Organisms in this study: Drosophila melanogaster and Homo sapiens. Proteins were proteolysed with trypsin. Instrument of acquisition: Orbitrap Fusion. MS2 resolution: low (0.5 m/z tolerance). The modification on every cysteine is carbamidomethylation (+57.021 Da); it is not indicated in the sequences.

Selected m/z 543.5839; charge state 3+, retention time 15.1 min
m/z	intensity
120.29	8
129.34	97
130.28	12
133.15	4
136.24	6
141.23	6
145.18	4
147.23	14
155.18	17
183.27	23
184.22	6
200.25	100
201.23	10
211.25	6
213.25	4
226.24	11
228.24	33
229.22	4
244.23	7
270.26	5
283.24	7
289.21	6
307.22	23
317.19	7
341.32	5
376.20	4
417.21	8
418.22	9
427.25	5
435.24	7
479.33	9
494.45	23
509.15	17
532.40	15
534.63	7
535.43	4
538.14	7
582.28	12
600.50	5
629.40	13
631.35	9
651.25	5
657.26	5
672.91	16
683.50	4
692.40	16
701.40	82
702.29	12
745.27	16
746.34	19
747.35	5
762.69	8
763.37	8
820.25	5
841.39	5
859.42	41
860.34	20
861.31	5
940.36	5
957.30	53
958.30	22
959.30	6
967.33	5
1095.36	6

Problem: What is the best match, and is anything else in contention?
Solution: NLGSGDKPDYFQCK (confidence 99%)

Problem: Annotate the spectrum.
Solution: immonium F (120.29), immonium Y (136.24), y1 (147.23), a2 (200.25), b2 (228.24), y2-H2O (289.21), y2 (307.22), y3-H2O (417.21), y3-NH3 (418.22), y3 (435.24), y7++ (479.33), y4 (582.28), y10++ (629.40), y11++ (672.91), y12-H2O++ (692.40), y12++ (701.40), y5 (745.27), y7 (957.30), y7 M+1 (958.30)

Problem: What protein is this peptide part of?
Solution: Replication protein A 70 kDa DNA-binding subunit (RPA1, Q24492, Drosophila melanogaster), residues 435 to 448.